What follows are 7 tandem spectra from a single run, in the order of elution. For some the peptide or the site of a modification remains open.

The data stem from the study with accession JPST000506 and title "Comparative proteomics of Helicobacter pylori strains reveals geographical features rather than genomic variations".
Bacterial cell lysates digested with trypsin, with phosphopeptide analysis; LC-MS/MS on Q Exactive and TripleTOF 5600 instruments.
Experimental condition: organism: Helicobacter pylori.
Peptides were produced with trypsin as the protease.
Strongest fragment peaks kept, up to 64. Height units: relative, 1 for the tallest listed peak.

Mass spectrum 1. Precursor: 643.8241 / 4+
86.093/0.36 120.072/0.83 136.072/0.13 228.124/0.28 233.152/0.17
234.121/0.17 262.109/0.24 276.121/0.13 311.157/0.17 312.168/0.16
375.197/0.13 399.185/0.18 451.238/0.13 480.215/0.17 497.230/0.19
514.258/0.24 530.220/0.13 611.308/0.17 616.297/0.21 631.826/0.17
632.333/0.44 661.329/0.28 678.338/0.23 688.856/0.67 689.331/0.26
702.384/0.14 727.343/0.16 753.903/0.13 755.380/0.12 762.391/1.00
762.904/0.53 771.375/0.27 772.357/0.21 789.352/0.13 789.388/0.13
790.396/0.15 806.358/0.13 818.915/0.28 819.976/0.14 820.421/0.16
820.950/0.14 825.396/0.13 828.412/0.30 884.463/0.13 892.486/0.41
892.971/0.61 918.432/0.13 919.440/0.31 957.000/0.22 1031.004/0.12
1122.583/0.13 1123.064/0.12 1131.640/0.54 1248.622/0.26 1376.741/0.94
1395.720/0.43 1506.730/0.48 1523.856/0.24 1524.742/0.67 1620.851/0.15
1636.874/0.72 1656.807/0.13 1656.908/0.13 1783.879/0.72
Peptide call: INTANFQFLFNMGVRMNLARSK 0.65; or INTANFQFLFNMGVRM(+15.99)NLARAK 0.25
What each peak is (top candidate):
86.093/0.36(none) 120.072/0.83(none) 136.072/0.13(none) 228.124/0.28(none) 233.152/0.17(none)
234.121/0.17(none) 262.109/0.24(none) 276.121/0.13(none) 311.157/0.17(none) 312.168/0.16(b_3-NH3)
375.197/0.13(int LFN) 399.185/0.18(none) 451.238/0.13(none) 480.215/0.17(none) 497.230/0.19(b_5-NH3)
514.258/0.24(b_5) 530.220/0.13(none) 611.308/0.17(none) 616.297/0.21(none) 631.826/0.17(y_11++)
632.333/0.44(none) 661.329/0.28(b_6) 678.338/0.23(none) 688.856/0.67(y_12++) 689.331/0.26(none)
702.384/0.14(none) 727.343/0.16(none) 753.903/0.13(y_13-NH3++) 755.380/0.12(none) 762.391/1.00(y_13++)
762.904/0.53(y_13++ iso1) 771.375/0.27(b_7-H2O) 772.357/0.21(b_7-NH3) 789.352/0.13(none) 789.388/0.13(b_7)
790.396/0.15(none) 806.358/0.13(none) 818.915/0.28(y_14++) 819.976/0.14(none) 820.421/0.16(y_21+++)
820.950/0.14(none) 825.396/0.13(none) 828.412/0.30(none) 884.463/0.13(none) 892.486/0.41(y_15++)
892.971/0.61(none) 918.432/0.13(b_8-H2O) 919.440/0.31(b_8-NH3) 957.000/0.22(none) 1031.004/0.12(none)
1122.583/0.13(y_19++) 1123.064/0.12(none) 1131.640/0.54(y_10) 1248.622/0.26(none) 1376.741/0.94(y_12)
1395.720/0.43(none) 1506.730/0.48(y_13-NH3) 1523.856/0.24(none) 1524.742/0.67(none) 1620.851/0.15(none)
1636.874/0.72(y_14) 1656.807/0.13(none) 1656.908/0.13(none) 1783.879/0.72(y_15)

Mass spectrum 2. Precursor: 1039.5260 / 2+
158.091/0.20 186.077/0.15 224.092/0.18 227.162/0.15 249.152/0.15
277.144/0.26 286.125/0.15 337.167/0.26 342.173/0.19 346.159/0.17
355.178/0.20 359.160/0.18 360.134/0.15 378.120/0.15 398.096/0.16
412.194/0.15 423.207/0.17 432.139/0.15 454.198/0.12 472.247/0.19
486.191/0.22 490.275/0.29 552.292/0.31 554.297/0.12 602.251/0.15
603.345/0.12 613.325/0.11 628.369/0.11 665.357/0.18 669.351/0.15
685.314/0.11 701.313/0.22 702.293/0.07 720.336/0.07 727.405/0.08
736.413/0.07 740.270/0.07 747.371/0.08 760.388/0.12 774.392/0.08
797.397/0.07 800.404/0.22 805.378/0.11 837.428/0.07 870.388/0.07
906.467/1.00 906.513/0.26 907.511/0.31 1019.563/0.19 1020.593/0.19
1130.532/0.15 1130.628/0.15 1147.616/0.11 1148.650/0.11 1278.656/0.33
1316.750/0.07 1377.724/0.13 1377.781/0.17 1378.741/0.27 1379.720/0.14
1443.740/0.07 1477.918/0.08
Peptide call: NAMDLGVVMQLPGSIYLEK 0.90
What each peak is:
158.091/0.20(a_2) 186.077/0.15(none) 224.092/0.18(none) 227.162/0.15(none) 249.152/0.15(none)
277.144/0.26(none) 286.125/0.15(none) 337.167/0.26(none) 342.173/0.19(none) 346.159/0.17(none)
355.178/0.20(none) 359.160/0.18(none) 360.134/0.15(none) 378.120/0.15(none) 398.096/0.16(none)
412.194/0.15(none) 423.207/0.17(none) 432.139/0.15(b_4) 454.198/0.12(none) 472.247/0.19(int VMQL)
486.191/0.22(none) 490.275/0.29(none) 552.292/0.31(y_4) 554.297/0.12(none) 602.251/0.15(b_6)
603.345/0.12(none) 613.325/0.11(none) 628.369/0.11(none) 665.357/0.18(none) 669.351/0.15(none)
685.314/0.11(none) 701.313/0.22(b_7) 702.293/0.07(none) 720.336/0.07(none) 727.405/0.08(none)
736.413/0.07(none) 740.270/0.07(none) 747.371/0.08(none) 760.388/0.12(none) 774.392/0.08(none)
797.397/0.07(none) 800.404/0.22(none) 805.378/0.11(none) 837.428/0.07(none) 870.388/0.07(none)
906.467/1.00(y_8) 906.513/0.26(none) 907.511/0.31(none) 1019.563/0.19(y_9) 1020.593/0.19(none)
1130.532/0.15(none) 1130.628/0.15(none) 1147.616/0.11(y_10) 1148.650/0.11(none) 1278.656/0.33(y_11)
1316.750/0.07(none) 1377.724/0.13(y_12) 1377.781/0.17(none) 1378.741/0.27(none) 1379.720/0.14(none)
1443.740/0.07(none) 1477.918/0.08(none)

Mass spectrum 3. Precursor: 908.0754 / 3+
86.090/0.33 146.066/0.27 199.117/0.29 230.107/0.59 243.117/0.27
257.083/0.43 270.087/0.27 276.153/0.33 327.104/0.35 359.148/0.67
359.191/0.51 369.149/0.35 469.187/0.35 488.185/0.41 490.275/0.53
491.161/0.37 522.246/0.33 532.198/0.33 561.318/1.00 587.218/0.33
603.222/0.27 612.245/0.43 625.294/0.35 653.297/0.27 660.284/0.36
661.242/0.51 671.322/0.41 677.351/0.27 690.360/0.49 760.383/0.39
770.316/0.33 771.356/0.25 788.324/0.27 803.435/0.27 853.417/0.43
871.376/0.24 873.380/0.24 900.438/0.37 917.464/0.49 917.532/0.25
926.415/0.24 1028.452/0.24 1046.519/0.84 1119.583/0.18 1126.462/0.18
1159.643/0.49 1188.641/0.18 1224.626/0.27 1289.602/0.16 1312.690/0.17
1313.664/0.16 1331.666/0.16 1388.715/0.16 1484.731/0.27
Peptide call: (+42.01)-MTQEELDALM(+15.99)NGGDLENLEALETK 0.90
What each peak is:
86.090/0.33(none) 146.066/0.27(a_1) 199.117/0.29(none) 230.107/0.59(none) 243.117/0.27(none)
257.083/0.43(b_2-H2O) 270.087/0.27(none) 276.153/0.33(none) 327.104/0.35(none) 359.148/0.67(int TQE)
359.191/0.51(y_3-H2O) 369.149/0.35(none) 469.187/0.35(none) 488.185/0.41(int TQEE) 490.275/0.53(y_4)
491.161/0.37(none) 522.246/0.33(none) 532.198/0.33(b_4) 561.318/1.00(y_5) 587.218/0.33(none)
603.222/0.27(none) 612.245/0.43(none) 625.294/0.35(none) 653.297/0.27(none) 660.284/0.36(none)
661.242/0.51(b_5) 671.322/0.41(none) 677.351/0.27(none) 690.360/0.49(y_6) 760.383/0.39(none)
770.316/0.33(none) 771.356/0.25(none) 788.324/0.27(none) 803.435/0.27(y_7) 853.417/0.43(none)
871.376/0.24(b_7-H2O) 873.380/0.24(y_16-NH3++) 900.438/0.37(y_8-NH3) 917.464/0.49(y_8) 917.532/0.25(none)
926.415/0.24(none) 1028.452/0.24(none) 1046.519/0.84(y_9) 1119.583/0.18(none) 1126.462/0.18(none)
1159.643/0.49(y_10) 1188.641/0.18(none) 1224.626/0.27(none) 1289.602/0.16(none) 1312.690/0.17(none)
1313.664/0.16(y_12-H2O) 1331.666/0.16(y_12) 1388.715/0.16(y_13) 1484.731/0.27(y_14-H2O)

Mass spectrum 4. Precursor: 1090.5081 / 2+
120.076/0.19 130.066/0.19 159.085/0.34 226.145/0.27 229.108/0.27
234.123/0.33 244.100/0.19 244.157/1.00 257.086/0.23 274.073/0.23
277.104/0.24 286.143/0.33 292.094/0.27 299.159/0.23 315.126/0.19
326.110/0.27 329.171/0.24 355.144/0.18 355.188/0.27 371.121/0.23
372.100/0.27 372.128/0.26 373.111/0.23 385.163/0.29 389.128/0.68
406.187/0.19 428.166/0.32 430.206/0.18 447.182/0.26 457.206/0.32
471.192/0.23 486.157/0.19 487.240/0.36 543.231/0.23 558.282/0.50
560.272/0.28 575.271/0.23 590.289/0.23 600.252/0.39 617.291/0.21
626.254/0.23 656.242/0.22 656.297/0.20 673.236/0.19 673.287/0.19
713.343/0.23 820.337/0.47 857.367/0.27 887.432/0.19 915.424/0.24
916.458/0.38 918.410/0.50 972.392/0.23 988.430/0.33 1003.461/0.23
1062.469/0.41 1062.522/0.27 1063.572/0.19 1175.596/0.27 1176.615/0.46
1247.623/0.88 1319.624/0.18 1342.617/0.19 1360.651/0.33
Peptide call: WSDLGNFNALFEEVANEPK 0.90
What each peak is:
120.076/0.19(F immonium) 130.066/0.19(none) 159.085/0.34(a_1) 226.145/0.27(none) 229.108/0.27(none)
234.123/0.33(none) 244.100/0.19(none) 244.157/1.00(y_2) 257.086/0.23(none) 274.073/0.23(none)
277.104/0.24(none) 286.143/0.33(none) 292.094/0.27(none) 299.159/0.23(none) 315.126/0.19(int ANE)
326.110/0.27(none) 329.171/0.24(none) 355.144/0.18(none) 355.188/0.27(y_3-H2O) 371.121/0.23(b_3-H2O)
372.100/0.27(none) 372.128/0.26(none) 373.111/0.23(none) 385.163/0.29(none) 389.128/0.68(b_3)
406.187/0.19(none) 428.166/0.32(none) 430.206/0.18(none) 447.182/0.26(none) 457.206/0.32(none)
471.192/0.23(none) 486.157/0.19(none) 487.240/0.36(y_4) 543.231/0.23(none) 558.282/0.50(y_5)
560.272/0.28(none) 575.271/0.23(none) 590.289/0.23(none) 600.252/0.39(none) 617.291/0.21(none)
626.254/0.23(none) 656.242/0.22(b_6-NH3) 656.297/0.20(none) 673.236/0.19(none) 673.287/0.19(b_6)
713.343/0.23(none) 820.337/0.47(b_7) 857.367/0.27(none) 887.432/0.19(y_16-H2O++) 915.424/0.24(y_8)
916.458/0.38(none) 918.410/0.50(none) 972.392/0.23(none) 988.430/0.33(b_9-NH3) 1003.461/0.23(none)
1062.469/0.41(none) 1062.522/0.27(y_9) 1063.572/0.19(none) 1175.596/0.27(y_10) 1176.615/0.46(none)
1247.623/0.88(none) 1319.624/0.18(none) 1342.617/0.19(y_12-H2O) 1360.651/0.33(y_12)

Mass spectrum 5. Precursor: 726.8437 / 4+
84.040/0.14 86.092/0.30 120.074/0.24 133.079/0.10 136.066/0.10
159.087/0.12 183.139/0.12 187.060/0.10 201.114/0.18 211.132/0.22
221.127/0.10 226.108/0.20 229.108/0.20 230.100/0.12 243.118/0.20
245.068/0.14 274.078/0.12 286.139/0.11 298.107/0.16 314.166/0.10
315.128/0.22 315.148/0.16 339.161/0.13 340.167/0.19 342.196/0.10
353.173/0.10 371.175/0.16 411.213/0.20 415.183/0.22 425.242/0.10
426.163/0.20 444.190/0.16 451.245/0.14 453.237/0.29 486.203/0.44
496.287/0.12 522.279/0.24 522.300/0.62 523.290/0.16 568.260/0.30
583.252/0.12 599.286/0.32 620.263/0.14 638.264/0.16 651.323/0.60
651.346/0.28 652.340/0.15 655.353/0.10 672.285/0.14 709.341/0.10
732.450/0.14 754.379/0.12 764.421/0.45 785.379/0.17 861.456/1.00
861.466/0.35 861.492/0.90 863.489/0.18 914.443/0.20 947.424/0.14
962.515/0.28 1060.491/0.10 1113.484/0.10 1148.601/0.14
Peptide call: IDIEGAWQFPQGGIDEGETPLEALYR 0.90
What each peak is:
84.040/0.14(none) 86.092/0.30(none) 120.074/0.24(none) 133.079/0.10(none) 136.066/0.10(none)
159.087/0.12(W immonium) 183.139/0.12(none) 187.060/0.10(none) 201.114/0.18(a_2) 211.132/0.22(none)
221.127/0.10(none) 226.108/0.20(none) 229.108/0.20(b_2) 230.100/0.12(none) 243.118/0.20(none)
245.068/0.14(none) 274.078/0.12(none) 286.139/0.11(int GID) 298.107/0.16(none) 314.166/0.10(int LEA)
315.128/0.22(none) 315.148/0.16(int GAW) 339.161/0.13(none) 340.167/0.19(none) 342.196/0.10(b_3)
353.173/0.10(none) 371.175/0.16(none) 411.213/0.20(none) 415.183/0.22(int DIEG) 425.242/0.10(none)
426.163/0.20(none) 444.190/0.16(int EGAW) 451.245/0.14(y_3) 453.237/0.29(b_4-H2O) 486.203/0.44(none)
496.287/0.12(none) 522.279/0.24(none) 522.300/0.62(y_4) 523.290/0.16(none) 568.260/0.30(int PQGGID)
583.252/0.12(none) 599.286/0.32(b_6) 620.263/0.14(none) 638.264/0.16(none) 651.323/0.60(none)
651.346/0.28(y_5) 652.340/0.15(y_5 iso1) 655.353/0.10(none) 672.285/0.14(none) 709.341/0.10(none)
732.450/0.14(none) 754.379/0.12(none) 764.421/0.45(y_6) 785.379/0.17(b_7) 861.456/1.00(none)
861.466/0.35(none) 861.492/0.90(y_7) 863.489/0.18(none) 914.443/0.20(y_17-NH3++) 947.424/0.14(none)
962.515/0.28(y_8) 1060.491/0.10(b_9) 1113.484/0.10(none) 1148.601/0.14(y_10)

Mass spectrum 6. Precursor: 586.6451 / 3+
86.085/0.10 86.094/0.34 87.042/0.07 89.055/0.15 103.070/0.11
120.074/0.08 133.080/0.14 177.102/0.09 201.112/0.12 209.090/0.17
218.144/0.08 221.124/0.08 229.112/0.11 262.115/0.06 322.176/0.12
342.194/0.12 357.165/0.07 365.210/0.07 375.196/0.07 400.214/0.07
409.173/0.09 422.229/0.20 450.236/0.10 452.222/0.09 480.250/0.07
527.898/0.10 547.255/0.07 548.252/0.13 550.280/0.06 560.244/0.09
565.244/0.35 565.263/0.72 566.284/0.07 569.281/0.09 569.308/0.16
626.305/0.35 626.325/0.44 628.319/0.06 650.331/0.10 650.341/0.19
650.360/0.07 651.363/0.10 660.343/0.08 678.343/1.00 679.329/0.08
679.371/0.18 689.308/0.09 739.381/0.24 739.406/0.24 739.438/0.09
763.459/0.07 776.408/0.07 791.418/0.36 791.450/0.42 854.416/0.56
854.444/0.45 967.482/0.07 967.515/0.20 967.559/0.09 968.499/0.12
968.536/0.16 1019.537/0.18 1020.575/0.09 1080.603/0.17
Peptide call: HALQDIILDIGFGFAK 0.99
What each peak is:
86.085/0.10(none) 86.094/0.34(L/I immonium) 87.042/0.07(none) 89.055/0.15(none) 103.070/0.11(none)
120.074/0.08(none) 133.080/0.14(none) 177.102/0.09(none) 201.112/0.12(none) 209.090/0.17(none)
218.144/0.08(y_2) 221.124/0.08(none) 229.112/0.11(int DI) 262.115/0.06(int GFG) 322.176/0.12(b_3)
342.194/0.12(int DII) 357.165/0.07(none) 365.210/0.07(y_3) 375.196/0.07(int IGFG) 400.214/0.07(none)
409.173/0.09(none) 422.229/0.20(y_4) 450.236/0.10(b_4) 452.222/0.09(none) 480.250/0.07(none)
527.898/0.10(none) 547.255/0.07(b_5-H2O) 548.252/0.13(b_5-NH3) 550.280/0.06(none) 560.244/0.09(none)
565.244/0.35(none) 565.263/0.72(b_5) 566.284/0.07(none) 569.281/0.09(none) 569.308/0.16(y_5)
626.305/0.35(none) 626.325/0.44(y_6) 628.319/0.06(none) 650.331/0.10(none) 650.341/0.19(none)
650.360/0.07(a_6) 651.363/0.10(none) 660.343/0.08(b_6-H2O) 678.343/1.00(b_6) 679.329/0.08(none)
679.371/0.18(none) 689.308/0.09(none) 739.381/0.24(none) 739.406/0.24(y_7) 739.438/0.09(none)
763.459/0.07(none) 776.408/0.07(none) 791.418/0.36(none) 791.450/0.42(b_7) 854.416/0.56(none)
854.444/0.45(y_8) 967.482/0.07(none) 967.515/0.20(y_9) 967.559/0.09(none) 968.499/0.12(none)
968.536/0.16(none) 1019.537/0.18(b_9) 1020.575/0.09(none) 1080.603/0.17(y_10)

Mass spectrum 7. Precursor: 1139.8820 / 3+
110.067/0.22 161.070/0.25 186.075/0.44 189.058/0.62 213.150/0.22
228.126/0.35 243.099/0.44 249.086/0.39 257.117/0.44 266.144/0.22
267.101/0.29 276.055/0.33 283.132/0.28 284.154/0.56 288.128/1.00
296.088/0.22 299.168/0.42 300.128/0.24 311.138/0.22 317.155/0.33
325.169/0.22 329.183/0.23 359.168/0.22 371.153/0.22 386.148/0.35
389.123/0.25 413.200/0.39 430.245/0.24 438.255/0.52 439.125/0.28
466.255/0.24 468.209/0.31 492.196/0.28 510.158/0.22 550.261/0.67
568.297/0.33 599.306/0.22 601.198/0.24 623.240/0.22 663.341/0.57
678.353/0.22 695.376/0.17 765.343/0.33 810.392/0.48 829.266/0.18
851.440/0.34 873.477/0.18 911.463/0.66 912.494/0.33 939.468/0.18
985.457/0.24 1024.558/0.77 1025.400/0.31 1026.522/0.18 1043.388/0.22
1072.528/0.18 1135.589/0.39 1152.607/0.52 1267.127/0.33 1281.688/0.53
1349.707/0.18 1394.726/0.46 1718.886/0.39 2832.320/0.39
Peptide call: GMVLGQALDC(+57.02)YFENTPLNLEQLTFLHEHK 0.90
What each peak is:
110.067/0.22(H immonium) 161.070/0.25(a_2) 186.075/0.44(none) 189.058/0.62(none) 213.150/0.22(none)
228.126/0.35(none) 243.099/0.44(none) 249.086/0.39(none) 257.117/0.44(int GQA) 266.144/0.22(none)
267.101/0.29(none) 276.055/0.33(none) 283.132/0.28(none) 284.154/0.56(none) 288.128/1.00(b_3)
296.088/0.22(none) 299.168/0.42(int LGQ) 300.128/0.24(none) 311.138/0.22(none) 317.155/0.33(none)
325.169/0.22(none) 329.183/0.23(none) 359.168/0.22(none) 371.153/0.22(none) 386.148/0.35(none)
389.123/0.25(none) 413.200/0.39(y_3) 430.245/0.24(none) 438.255/0.52(none) 439.125/0.28(int DC(+57.02)Y)
466.255/0.24(none) 468.209/0.31(none) 492.196/0.28(int FENT) 510.158/0.22(none) 550.261/0.67(y_4)
568.297/0.33(b_6-H2O) 599.306/0.22(none) 601.198/0.24(none) 623.240/0.22(none) 663.341/0.57(y_5)
678.353/0.22(none) 695.376/0.17(none) 765.343/0.33(none) 810.392/0.48(y_6) 829.266/0.18(none)
851.440/0.34(y_14-NH3++) 873.477/0.18(none) 911.463/0.66(y_7) 912.494/0.33(none) 939.468/0.18(none)
985.457/0.24(none) 1024.558/0.77(y_8) 1025.400/0.31(none) 1026.522/0.18(none) 1043.388/0.22(none)
1072.528/0.18(none) 1135.589/0.39(y_9-NH3) 1152.607/0.52(y_9) 1267.127/0.33(y_20++) 1281.688/0.53(y_10)
1349.707/0.18(none) 1394.726/0.46(y_11) 1718.886/0.39(y_14) 2832.320/0.39(y_23)